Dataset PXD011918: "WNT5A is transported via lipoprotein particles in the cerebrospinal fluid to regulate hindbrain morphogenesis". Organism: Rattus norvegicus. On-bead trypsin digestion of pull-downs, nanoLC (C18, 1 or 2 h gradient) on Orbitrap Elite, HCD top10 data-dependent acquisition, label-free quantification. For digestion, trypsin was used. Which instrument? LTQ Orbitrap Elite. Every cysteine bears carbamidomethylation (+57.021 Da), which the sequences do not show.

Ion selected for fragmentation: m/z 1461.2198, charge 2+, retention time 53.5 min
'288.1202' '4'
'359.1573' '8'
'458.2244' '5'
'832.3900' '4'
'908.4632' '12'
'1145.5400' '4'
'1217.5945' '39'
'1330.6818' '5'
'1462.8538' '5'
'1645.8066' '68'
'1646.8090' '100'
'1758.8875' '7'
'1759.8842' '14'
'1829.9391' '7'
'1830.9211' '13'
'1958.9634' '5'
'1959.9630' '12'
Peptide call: GTEAVGSTFLEAIPMSLPPDVEFNRPF
Match probability: 0.90
Formula: C133H201N31O41S
Calculated mass: 2920.4317 Da
Precursor error: -2.3 ppm
Explained intensity: 94%
Bond coverage: 10 of 26
Taxon: Bos taurus
Precursor neutral mass: 2920.425 Da
Ions assigned:
m/z 908.46: y7
m/z 1217.59: y10 +PPD
m/z 1330.68: y11 +L
m/z 1645.81: y14 +PMS
m/z 1758.89: y15 +I
m/z 1829.94: y16 +A
m/z 1958.96: y17 +E
m/z 288.12: b3 +GTE
m/z 359.16: b4 +A
m/z 458.22: b5 +V
m/z 832.39: b9-18
m/z 1145.54: b12-18
m/z 1646.81: y14 iso1
m/z 1759.88: y15 iso1
m/z 1959.96: y17 iso1